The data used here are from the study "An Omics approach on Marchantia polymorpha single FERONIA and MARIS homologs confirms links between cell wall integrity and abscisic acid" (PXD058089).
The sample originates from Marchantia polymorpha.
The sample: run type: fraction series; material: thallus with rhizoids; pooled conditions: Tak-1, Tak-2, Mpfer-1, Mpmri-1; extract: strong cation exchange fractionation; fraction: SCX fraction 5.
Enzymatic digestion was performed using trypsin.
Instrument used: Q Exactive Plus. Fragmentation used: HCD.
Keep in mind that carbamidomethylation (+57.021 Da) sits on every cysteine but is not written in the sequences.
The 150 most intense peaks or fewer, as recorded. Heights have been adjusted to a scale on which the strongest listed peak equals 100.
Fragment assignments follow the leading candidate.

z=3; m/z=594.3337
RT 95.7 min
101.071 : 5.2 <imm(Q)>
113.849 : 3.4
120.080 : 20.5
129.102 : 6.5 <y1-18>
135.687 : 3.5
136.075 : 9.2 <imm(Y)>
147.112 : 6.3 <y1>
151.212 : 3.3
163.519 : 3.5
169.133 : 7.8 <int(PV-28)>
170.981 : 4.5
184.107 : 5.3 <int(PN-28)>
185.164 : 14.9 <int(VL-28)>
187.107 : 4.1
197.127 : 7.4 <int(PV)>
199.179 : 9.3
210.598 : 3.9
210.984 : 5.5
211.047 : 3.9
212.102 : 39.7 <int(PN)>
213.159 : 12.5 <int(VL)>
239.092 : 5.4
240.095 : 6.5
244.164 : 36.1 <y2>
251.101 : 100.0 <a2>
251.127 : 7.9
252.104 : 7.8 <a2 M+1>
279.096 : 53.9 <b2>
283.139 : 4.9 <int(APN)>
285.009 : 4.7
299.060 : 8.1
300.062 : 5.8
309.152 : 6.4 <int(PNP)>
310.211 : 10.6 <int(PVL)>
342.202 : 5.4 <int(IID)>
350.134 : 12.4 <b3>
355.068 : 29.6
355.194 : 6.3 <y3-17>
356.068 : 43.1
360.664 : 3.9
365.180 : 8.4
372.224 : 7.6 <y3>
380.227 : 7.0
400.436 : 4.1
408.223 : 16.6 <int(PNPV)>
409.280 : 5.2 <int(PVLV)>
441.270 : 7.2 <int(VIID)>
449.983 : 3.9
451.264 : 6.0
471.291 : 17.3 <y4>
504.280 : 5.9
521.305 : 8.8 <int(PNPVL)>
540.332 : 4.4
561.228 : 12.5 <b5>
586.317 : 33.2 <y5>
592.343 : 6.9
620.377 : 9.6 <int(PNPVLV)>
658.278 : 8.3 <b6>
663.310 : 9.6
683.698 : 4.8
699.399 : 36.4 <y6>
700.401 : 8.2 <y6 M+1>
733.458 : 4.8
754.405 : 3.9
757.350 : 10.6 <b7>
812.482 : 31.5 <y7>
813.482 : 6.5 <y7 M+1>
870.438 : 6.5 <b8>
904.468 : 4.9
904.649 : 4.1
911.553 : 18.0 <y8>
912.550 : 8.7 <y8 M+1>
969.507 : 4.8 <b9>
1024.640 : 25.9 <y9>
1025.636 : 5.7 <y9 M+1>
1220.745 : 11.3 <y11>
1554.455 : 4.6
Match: DYAPNPVLVIIDVQPK [99%]
Formula: C83H133N19O24; Precursor error: +1.2 ppm; From protein: MPN domain-containing protein (AXG93_2930s1010, A0A176VQB3); Protein's organism: Marchantia polymorpha; Measured neutral mass: 1779.979 Da